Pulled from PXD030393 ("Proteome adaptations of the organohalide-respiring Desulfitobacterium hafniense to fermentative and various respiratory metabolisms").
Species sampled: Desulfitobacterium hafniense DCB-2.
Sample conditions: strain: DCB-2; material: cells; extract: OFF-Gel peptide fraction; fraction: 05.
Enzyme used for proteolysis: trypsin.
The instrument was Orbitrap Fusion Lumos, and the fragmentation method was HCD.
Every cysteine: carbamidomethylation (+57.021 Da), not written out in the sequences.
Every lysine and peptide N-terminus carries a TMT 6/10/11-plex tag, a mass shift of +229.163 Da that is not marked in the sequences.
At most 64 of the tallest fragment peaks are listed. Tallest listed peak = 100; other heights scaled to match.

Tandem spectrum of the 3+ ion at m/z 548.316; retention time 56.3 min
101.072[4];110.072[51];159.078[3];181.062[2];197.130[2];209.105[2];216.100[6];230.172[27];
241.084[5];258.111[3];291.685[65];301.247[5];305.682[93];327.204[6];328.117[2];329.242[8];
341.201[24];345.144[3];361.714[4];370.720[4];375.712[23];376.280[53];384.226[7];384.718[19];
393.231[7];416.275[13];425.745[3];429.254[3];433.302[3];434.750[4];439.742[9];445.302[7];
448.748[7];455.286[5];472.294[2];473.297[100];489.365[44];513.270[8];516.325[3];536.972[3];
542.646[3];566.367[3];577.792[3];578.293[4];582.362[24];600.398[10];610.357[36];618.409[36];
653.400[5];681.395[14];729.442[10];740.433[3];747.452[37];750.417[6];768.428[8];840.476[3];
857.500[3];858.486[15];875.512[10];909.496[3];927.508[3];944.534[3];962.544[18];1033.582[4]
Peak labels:
376.280 y1 +K
489.365 y2 +L
618.409 y3 +E
747.452 y4 +E
875.512 y5 +Q
962.544 y6 +S
1033.582 y7 +A
329.242 b1 +V
416.275 b2 +S
473.297 b3 +G
610.357 b4 +H
305.682 b4++
681.395 b5 +A
341.201 b5++
768.428 b6 +S
384.718 b6++
448.748 b7++ +Q
513.270 b8++ +E
577.792 b9++ +E
600.398 y3-H2O
729.442 y4-H2O
857.500 y5-H2O
858.486 y5-NH3
429.254 y5-H2O++
944.534 y6-H2O
455.286 b3-H2O
750.417 b6-H2O
375.712 b6-H2O++
439.742 b7-H2O++
301.247 a1
445.302 a3
582.362 a4
653.400 a5
740.433 a6
159.078 int(AS)
209.105 int(HA)
216.100 int(SQ)
258.111 int(QE)
345.144 int(SQE)
101.072 Q immonium
110.072 H immonium
230.172 cleaved tag
578.293 b9++ isotope
Proposed peptide: VSGHASQEELK, near certain, 99%
Chemical formula: C65[13C]8H121N17[15N]2O23
Bonds covered: 10 of 10
From protein: Ribonuclease J (rnj, B8FQY7)
Observed mass: 1641.926 Da
Residues whose order the peaks leave open: none